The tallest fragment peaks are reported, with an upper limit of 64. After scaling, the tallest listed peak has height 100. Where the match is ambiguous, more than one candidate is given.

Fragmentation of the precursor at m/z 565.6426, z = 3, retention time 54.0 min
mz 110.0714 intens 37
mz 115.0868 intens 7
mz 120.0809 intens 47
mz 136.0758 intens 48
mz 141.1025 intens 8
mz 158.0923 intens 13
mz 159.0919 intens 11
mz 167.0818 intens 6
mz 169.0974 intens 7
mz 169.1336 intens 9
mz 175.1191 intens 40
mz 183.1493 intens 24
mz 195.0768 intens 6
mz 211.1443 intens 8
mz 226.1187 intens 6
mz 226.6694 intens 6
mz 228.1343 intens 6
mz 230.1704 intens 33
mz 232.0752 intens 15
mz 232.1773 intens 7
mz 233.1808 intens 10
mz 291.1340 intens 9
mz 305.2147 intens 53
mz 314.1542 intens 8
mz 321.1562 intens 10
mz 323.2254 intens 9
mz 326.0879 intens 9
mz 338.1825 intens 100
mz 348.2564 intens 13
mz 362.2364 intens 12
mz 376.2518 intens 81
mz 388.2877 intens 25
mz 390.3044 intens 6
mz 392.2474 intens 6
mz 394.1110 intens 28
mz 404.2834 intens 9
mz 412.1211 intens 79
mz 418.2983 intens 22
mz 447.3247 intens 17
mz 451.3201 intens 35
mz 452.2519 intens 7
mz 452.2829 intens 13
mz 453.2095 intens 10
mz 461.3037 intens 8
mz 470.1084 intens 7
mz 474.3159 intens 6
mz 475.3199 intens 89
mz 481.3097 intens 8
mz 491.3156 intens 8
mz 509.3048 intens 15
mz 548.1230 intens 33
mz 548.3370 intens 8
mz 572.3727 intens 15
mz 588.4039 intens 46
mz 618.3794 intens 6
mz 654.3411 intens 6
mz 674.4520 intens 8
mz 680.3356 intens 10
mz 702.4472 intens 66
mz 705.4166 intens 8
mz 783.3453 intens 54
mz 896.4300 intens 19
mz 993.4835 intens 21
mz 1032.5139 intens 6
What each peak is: {"136.0758": "imm(Y)", "158.0923": "y1-NH3+", "175.1191": "y1+", "183.1493": "internal-PL-CO", "211.1443": "internal-PL", "228.1343": "internal-LN", "232.0752": "internal-CQ", "305.2147": "intact tag", "314.1542": "internal-PLC", "321.1562": "y2-NH3+", "338.1825": "y2+", "348.2564": "a1+", "376.2518": "b1+", "447.3247": "a2+", "453.2095": "y3+", "475.3199": "b2+", "588.4039": "b3+", "674.4520": "a4+", "680.3356": "y5+", "702.4472": "b4+", "783.3453": "y6+", "896.4300": "y7+", "993.4835": "y8+"}
Sequence: [+304.2071]-AVLNPLCQVDYR
Est. probability: 0.99
PTMs: a TMTpro tag on the N-terminus | Chemical formula: C69[13C]7H124N18[15N]2O21S | Calculated monoisotopic mass: 1693.9146 Da | Precursor mass error: -5.1 ppm | Neutral mass: 1693.906 Da | Order taken from the database: Q8-V9

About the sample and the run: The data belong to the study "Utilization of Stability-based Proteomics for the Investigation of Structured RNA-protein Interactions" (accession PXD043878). Organism: Homo sapiens. Conditions of this sample: strain: LNCaP; material: nuclear lysate. Proteins were digested with trypsin. Mass spectrometer: Orbitrap Exploris 480. Fragmentation method: HCD.